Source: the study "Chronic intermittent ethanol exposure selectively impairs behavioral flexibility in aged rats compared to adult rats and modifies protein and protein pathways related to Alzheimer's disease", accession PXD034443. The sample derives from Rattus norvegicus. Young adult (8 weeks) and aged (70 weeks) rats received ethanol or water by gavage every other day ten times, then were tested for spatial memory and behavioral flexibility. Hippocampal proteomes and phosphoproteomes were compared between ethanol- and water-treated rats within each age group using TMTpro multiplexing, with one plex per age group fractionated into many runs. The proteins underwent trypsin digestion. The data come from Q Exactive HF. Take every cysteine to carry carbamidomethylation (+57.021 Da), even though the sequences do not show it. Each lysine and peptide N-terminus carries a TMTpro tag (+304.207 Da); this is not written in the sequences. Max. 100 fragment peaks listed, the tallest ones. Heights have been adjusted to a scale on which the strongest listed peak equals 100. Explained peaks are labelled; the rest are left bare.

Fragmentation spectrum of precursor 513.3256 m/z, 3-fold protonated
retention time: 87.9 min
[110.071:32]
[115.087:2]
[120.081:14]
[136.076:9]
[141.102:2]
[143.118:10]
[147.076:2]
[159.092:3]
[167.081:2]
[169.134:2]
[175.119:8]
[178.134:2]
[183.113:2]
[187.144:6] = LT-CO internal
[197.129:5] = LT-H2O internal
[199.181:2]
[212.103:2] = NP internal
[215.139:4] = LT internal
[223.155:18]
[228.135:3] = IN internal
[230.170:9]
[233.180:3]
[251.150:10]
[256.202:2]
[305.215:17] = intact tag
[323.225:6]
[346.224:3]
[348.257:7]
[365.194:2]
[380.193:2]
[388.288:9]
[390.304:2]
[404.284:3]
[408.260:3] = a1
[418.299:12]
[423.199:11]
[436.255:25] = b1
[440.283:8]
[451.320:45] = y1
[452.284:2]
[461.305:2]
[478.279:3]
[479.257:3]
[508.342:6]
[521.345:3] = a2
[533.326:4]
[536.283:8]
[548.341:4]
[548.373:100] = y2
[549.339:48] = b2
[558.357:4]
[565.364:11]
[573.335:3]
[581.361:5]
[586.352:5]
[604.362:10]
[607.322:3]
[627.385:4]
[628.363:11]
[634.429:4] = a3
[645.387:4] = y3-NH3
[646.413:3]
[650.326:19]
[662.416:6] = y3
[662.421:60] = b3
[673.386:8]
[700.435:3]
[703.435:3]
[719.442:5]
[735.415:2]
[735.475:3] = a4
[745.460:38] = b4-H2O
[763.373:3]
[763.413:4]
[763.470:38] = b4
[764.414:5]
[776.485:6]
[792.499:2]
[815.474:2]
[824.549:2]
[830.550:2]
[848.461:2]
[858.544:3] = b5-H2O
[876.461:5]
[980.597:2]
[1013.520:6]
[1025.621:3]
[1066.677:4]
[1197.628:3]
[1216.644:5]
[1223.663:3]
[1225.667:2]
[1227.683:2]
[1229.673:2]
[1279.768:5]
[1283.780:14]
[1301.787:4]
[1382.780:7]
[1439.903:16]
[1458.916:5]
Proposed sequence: MLLTINPK
Confidence in the match: 0.99
Modifications: only the fixed ones
Precursor mass error: -0.6 ppm
Intensity explained: 48%
Cleavages seen: 7 of 7
Precursor neutral mass: 1536.955 Da
Specificity: one end was not made by the enzyme
Stretches of unproven order: none